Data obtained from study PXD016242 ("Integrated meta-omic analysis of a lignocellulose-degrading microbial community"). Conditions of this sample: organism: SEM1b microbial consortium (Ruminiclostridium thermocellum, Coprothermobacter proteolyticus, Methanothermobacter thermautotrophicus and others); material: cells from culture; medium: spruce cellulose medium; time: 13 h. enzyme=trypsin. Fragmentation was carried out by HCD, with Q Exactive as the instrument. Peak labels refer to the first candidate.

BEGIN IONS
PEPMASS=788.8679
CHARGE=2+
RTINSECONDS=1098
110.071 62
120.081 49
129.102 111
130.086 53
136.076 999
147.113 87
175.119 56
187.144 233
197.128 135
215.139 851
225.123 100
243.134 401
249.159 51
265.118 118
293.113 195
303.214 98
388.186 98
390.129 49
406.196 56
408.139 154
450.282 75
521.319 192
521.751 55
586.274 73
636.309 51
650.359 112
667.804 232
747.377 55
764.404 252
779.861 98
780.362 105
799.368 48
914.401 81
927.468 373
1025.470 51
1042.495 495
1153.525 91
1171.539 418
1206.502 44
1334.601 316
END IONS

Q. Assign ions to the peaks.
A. 147.113 y(1), 303.214 y(2), 450.282 y(3), 521.319 y(4), 650.359 y(5), 764.404 y(6), 927.468 y(7), 1042.495 y(8), 521.751 y(8)^2, 1171.539 y(9), 586.274 y(9)^2, 1334.601 y(10), 667.804 y(10)^2, 243.134 b(2), 406.196 b(3), 129.102 y(1)-H2O, 130.086 y(1)-NH3, 747.377 y(6)-NH3, 1025.470 y(8)-NH3, 1153.525 y(9)-H2O, 225.123 b(2)-H2O, 388.186 b(3)-H2O, 215.139 a(2), 779.861 precursor-H2O^2, 265.118 int. YQ[Deamidated]-CO, 293.113 int. YQ[Deamidated], 408.139 int. YQ[Deamidated]D, 120.081 imm. F, 136.076 imm. Y, 780.362 precursor-H2O^2 13C

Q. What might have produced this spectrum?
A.
- ELYQ[Deamidated]DYNEAFRK (99%)

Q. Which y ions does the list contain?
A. y1, y2, y3, y4, y5, y6, y7, y8, y9 and y10.

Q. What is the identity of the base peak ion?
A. The ion imm. Y gives the peak at m/z 136.076; it corresponds to the immonium ion of tyrosine.

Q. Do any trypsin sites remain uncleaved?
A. 1 altogether: after R11.